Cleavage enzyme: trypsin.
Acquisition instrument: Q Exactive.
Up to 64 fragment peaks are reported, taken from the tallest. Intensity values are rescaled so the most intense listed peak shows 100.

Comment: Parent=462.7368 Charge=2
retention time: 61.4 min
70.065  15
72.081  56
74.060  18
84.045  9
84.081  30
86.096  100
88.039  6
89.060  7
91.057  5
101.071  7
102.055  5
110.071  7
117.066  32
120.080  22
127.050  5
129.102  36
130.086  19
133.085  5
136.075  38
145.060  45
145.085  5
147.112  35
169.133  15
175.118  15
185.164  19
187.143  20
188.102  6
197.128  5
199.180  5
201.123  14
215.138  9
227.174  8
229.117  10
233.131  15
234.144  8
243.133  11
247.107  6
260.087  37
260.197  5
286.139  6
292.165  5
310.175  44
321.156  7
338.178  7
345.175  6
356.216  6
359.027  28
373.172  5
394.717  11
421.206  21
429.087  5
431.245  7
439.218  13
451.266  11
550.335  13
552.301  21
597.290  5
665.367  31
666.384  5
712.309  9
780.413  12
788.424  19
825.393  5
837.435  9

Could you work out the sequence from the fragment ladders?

In neutral form, the 2+ precursor at m/z 462.7368 has a mass of 923.459 Da.

y series, reading in from the C-terminus, initial value water plus a proton (19.018):
y1 147.112: +128.094 = K
y2 310.175: +163.063 = Y
y3 439.218: +129.043 = E
y4 552.301: +113.083 = L/I
y6 780.413: +228.112 = maybe D + L/I, or E + V, or M + P; order not shown
y7 837.435: +57.022 = G
Intact peptide (MH+) less the final y ion: 87.03 = S

The b series goes from the N-terminus, and its starting value is a proton (1.007):
b2 145.060: +144.053 = maybe G + S; order not shown
b3 260.087: +115.027 = D
b4 373.172: +113.085 = L/I

This spectrum was matched to SGDLLEYK, which has a computed mass of 923.460 Da. The masses do not tell L from I, so that choice is not read from the ladders.

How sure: 99%
Assignments: [(147.11, "y1"), (310.18, "y2"), (439.22, "y3"), (552.30, "y4"), (780.41, "y6"), (837.44, "y7"), (145.06, "b2"), (260.09, "b3"), (373.17, "b4"), (129.10, "y1-H2O"), (130.09, "y1-NH3"), (292.17, "y2-H2O"), (421.21, "y3-H2O"), (127.05, "b2-H2O"), (597.29, "b6-H2O"), (117.07, "a2"), (345.18, "a4"), (199.18, "LL-CO internal"), (201.12, "DL-CO internal"), (215.14, "LE-CO internal"), (227.17, "LL internal"), (229.12, "DL internal"), (243.13, "LE internal"), (286.14, "GDL internal"), (356.22, "LLE internal"), (84.05, "Imm-E-H2O"), (84.08, "Imm-K-NH3"), (86.10, "Imm-L/I"), (88.04, "Imm-D"), (102.06, "Imm-E"), (136.08, "Imm-Y")]